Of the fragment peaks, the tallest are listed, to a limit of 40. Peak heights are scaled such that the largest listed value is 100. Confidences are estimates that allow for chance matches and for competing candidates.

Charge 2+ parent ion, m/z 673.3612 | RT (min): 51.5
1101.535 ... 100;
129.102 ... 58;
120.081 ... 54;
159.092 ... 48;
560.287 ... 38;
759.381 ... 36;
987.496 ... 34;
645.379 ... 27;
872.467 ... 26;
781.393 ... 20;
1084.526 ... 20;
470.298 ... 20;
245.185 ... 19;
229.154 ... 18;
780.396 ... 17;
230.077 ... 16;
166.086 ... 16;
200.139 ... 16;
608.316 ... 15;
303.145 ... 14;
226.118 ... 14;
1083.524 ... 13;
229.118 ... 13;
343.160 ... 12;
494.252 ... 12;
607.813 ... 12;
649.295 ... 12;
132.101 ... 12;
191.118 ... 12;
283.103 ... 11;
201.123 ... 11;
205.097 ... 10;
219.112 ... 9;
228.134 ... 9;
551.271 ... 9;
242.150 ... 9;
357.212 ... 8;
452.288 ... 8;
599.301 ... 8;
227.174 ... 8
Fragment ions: {"1101.535": "b_11", "759.381": "b_8", "987.496": "b_10", "872.467": "b_9", "245.185": "y_2", "608.316": "b_12^2+ isotope", "1083.524": "b_11-H2O", "343.160": "int. LDN", "494.252": "b_10^2+", "607.813": "b_12^2+", "132.101": "y_1", "551.271": "b_11^2+", "599.301": "b_12-NH3^2+", "227.174": "y_2-H2O"}
Candidate sequences:
#1 KIGNTGGMLDNIL: 0.90
Modifications: none | Molecular formula: C57H100N16O19S | Theoretical neutral mass: 1344.7071 Da | Matched intensity: 38% | Cleavages seen: 5 of 12 | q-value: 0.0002 | Source protein: ATP-citrate synthase (ACLY, P53396) | Position in protein: 635-647 | Protein's organism: Homo sapiens | Observed mass: 1344.708 Da | Order not shown by the fragments: K1-M8

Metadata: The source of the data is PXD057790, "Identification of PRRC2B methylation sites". Sample species: Homo sapiens. Sample details: strain: HEK 293T; extract: chymotrypsin digest. The proteins were cleaved with chymotrypsin. Spectra were recorded on Q Exactive using HCD fragmentation.